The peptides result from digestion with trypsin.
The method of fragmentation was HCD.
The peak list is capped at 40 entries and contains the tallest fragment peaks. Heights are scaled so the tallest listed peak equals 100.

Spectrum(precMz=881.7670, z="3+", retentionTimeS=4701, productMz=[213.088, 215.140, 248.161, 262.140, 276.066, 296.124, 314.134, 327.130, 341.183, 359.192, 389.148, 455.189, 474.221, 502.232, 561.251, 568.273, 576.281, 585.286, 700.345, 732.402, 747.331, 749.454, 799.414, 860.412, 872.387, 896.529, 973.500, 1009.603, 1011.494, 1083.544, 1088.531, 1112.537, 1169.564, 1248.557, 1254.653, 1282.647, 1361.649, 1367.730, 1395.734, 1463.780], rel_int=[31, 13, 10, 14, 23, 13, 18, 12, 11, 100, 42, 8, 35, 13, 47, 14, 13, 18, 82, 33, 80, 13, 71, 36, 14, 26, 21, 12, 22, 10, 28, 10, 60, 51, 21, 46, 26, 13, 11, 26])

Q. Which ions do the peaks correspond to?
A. 262.140 [y2 +DK], 359.192 [y3 +P], 474.221 [y4 +D], 561.251 [y5 +S], 747.331 [y6 +W], 860.412 [y7 +L], 973.500 [y8 +L], 1088.531 [y9 +D], 1248.557 [y10 +C[Carbamidomethyl]], 1361.649 [y11 +L], 700.345 [b6], 799.414 [b7 +V], 1011.494 [b9 +PD], 1112.537 [b10 +T], 1169.564 [b11 +G], 585.286 [b11^2], 1282.647 [b12 +L], 1395.734 [b13 +L], 341.183 [y3-18], 576.281 [b11-18^2], 1254.653 [a12], 1367.730 [a13], 213.088 [PD internal], 276.066 [C[Carbamidomethyl]D internal], 296.124 [PTD-18 internal], 314.134 [PTD internal], 389.148 [LC[Carbamidomethyl]D internal], 502.232 [LLC[Carbamidomethyl]D internal]

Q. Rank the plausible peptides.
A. VMRPTDVPDTGLLC[Carbamidomethyl]DLLWSDPDK (almost certain)

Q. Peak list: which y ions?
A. y2, y3, y4, y5, y6, y7, y8, y9, y10 and y11.

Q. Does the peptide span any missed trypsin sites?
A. Missed sites: 0.

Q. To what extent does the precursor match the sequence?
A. We calculate m/z 881.7646, so the error is +2.7 ppm.

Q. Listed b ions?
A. b6, b7, b9, b10, b11, b12 and b13.